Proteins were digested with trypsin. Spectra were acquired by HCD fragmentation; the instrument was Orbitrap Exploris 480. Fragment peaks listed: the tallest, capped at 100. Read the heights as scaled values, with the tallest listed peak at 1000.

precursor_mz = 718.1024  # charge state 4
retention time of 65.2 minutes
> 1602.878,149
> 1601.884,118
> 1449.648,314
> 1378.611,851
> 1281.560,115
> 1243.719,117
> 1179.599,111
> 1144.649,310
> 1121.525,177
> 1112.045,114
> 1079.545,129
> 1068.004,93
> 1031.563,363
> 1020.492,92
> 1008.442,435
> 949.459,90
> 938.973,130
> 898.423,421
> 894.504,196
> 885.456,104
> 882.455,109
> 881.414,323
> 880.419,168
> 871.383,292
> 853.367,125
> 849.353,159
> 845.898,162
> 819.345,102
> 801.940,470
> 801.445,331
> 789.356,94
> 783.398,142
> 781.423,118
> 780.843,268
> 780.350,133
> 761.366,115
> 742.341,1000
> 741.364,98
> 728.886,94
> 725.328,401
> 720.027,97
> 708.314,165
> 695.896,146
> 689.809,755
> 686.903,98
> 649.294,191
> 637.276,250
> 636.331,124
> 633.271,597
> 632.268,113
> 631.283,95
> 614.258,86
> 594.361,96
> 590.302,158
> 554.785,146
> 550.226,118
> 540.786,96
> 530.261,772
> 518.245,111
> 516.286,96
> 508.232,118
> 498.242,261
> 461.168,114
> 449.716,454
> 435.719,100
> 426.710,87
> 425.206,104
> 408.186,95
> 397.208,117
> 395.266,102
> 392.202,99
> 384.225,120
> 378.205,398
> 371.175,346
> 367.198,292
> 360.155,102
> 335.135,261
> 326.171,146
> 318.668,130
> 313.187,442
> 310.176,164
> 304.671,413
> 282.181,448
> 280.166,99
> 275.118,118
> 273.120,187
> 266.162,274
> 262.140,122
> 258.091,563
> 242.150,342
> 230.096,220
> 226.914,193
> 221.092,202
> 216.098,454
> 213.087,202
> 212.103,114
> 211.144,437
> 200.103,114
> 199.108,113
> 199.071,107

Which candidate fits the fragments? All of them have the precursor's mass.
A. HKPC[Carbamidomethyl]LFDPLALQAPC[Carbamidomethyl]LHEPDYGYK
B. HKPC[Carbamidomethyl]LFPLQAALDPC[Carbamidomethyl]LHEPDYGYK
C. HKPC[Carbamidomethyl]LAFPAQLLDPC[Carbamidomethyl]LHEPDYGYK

HKPC[Carbamidomethyl]LFDPLALQAPC[Carbamidomethyl]LHEPDYGYK, listed as A. Matched b and y ion counts: 26 for A, 15 for B and 13 for C.

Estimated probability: 0.99
Peak assignments: {"200.103": "internal-QA", "211.144": "internal-PL", "213.087": "internal-DP", "221.092": "internal-YG", "230.096": "internal-PC[Carbamidomethyl]-CO", "242.150": "internal-LQ", "258.091": "internal-PC[Carbamidomethyl]", "266.162": "b2", "282.181": "internal-PLA", "310.176": "y2", "313.187": "internal-ALQ", "318.668": "b5++", "326.171": "internal-DPL", "360.155": "internal-FDP", "367.198": "y3", "371.175": "internal-PC[Carbamidomethyl]L", "384.225": "internal-ALQA", "392.202": "b6++", "395.266": "internal-PLAL", "397.208": "internal-DPLA", "449.716": "b7++", "498.242": "b8++", "508.232": "internal-PC[Carbamidomethyl]LH", "518.245": "internal-PC[Carbamidomethyl]LF", "530.261": "y4", "554.785": "b9++", "590.302": "b10++", "594.361": "internal-PLALQA", "633.271": "internal-PC[Carbamidomethyl]LFD", "636.331": "b5", "637.276": "internal-PC[Carbamidomethyl]LHE", "689.809": "y11++", "725.328": "y12++", "742.341": "y6", "780.350": "y13-H2O++", "780.843": "y13-NH3++", "783.398": "b6", "789.356": "y13++", "845.898": "y14++", "853.367": "y7-H2O", "871.383": "y7", "880.419": "b7-H2O", "881.414": "y15++", "898.423": "b7", "1008.442": "y8", "1121.525": "y9", "1179.599": "b10", "1281.560": "y10", "1378.611": "y11", "1449.648": "y12"}